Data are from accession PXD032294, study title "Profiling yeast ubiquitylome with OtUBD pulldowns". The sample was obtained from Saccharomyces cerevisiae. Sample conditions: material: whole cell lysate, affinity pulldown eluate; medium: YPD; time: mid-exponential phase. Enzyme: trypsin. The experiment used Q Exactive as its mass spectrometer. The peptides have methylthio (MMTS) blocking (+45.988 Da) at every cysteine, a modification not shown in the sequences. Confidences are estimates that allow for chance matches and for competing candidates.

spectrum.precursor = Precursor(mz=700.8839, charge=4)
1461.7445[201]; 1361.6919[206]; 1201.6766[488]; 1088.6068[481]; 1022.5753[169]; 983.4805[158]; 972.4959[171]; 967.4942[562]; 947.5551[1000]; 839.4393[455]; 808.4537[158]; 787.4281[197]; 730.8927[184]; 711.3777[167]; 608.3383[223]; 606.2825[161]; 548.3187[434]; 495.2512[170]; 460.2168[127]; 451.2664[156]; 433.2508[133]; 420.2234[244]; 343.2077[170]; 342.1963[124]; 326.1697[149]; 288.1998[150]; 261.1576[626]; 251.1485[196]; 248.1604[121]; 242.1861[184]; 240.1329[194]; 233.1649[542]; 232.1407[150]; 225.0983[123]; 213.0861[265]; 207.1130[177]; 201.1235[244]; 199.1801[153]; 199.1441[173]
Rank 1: IHSLPYQAGLFIVDSHTLSLLSFNK 0.99
PTMs: none
Calculated mass: 2799.4960 Da
Explained intensity: 48%
Bonds covered: 14 of 24
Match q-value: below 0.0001
Order not shown by the fragments: I1-H2, S3-L4, A8-G9, L10-F11, D14-H16, T17-L18, S19-L20, S22-F23, N24-K25
Fragment ions: int SL at 201.1235; int HS at 225.0983; b2 at 251.1485; y2 at 261.1576; b7²⁺ at 420.2234; b4-H2O at 433.2508; b4 at 451.2664; int PYQA at 460.2168; y4 at 495.2512; b5 at 548.3187; y5 at 608.3383; b6 at 711.3777; y13²⁺ at 730.8927; y14²⁺ at 787.4281; y7 at 808.4537; b7 at 839.4393; b9 at 967.4942; y9 at 1022.5753; y12 at 1361.6919